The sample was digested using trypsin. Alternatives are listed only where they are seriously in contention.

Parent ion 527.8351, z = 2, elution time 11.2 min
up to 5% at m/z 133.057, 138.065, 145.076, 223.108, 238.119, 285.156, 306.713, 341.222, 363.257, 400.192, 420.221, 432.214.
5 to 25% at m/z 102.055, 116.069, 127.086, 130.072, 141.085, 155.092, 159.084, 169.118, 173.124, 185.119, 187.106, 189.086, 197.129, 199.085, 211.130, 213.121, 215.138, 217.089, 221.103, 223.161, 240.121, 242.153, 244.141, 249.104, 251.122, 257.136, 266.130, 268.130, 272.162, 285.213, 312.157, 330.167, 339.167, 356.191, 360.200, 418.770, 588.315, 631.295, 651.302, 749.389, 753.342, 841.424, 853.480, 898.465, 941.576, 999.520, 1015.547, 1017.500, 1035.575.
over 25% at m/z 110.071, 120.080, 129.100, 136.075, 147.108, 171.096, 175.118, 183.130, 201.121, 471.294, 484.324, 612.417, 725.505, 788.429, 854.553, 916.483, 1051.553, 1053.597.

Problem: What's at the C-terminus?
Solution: Residue: arginine (R).

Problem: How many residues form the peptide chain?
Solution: 9 residues in total.

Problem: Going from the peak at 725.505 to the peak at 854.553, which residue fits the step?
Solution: Observed 129.048, residue mass 129.043, matched to glutamate (E).

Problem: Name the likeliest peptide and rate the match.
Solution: LSEIKPVIR - 99%

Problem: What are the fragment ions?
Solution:
imm. E: 102.055
y1+: 175.118
b2+: 201.121
y5++: 306.713
b3-H2O+: 312.157
b3+: 330.167
y6++: 363.257
y7-H2O++: 418.770
y8++: 471.294
y4+: 484.324
y5+: 612.417
y6+: 725.505
y7+: 854.553
y8+: 941.576

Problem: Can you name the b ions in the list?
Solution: b2 and b3.

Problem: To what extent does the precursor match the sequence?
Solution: Since the calculated m/z is 527.8346, the error works out to +1.0 ppm.